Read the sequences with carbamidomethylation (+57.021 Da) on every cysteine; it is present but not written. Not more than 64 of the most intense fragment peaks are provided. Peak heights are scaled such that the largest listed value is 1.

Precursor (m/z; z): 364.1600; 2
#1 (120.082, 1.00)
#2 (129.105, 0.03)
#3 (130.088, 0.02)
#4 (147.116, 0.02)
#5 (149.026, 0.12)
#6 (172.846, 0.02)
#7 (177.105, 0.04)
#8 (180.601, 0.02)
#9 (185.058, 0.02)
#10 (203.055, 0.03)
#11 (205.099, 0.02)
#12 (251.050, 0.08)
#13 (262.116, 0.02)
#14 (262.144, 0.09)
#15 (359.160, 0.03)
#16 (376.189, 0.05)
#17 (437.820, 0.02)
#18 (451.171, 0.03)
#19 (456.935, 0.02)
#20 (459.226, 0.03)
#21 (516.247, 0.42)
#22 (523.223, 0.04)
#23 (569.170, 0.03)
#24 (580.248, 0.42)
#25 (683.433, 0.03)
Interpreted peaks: 120.082 is Imm-F, 129.105 is y1-H2O, 130.088 is y1-NH3, 147.116 is y1, 177.105 is a2, 205.099 is b2, 262.116 is y4++, 262.144 is y2, 359.160 is y3-NH3, 376.189 is y3, 459.226 is y4-CH4SO, 516.247 is y5-CH4SO, 523.223 is y4, 580.248 is y5
Candidate: FGM[Oxidation]NDK (very strong)
Modifications: oxidation on M3
Elemental formula: C30H46N8O11S
Calculated monoisotopic mass: 726.3007 Da
Precursor error: +6.6 ppm
Backbone bonds with an ion: 5 of 5
Protein match: AP-2 complex subunit mu (AP2M1, Q96CW1)
Taxon: Homo sapiens
Precursor neutral mass: 726.305 Da

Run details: Species sampled: Homo sapiens. Protein cleavage by trypsin. Fragmentation = HCD.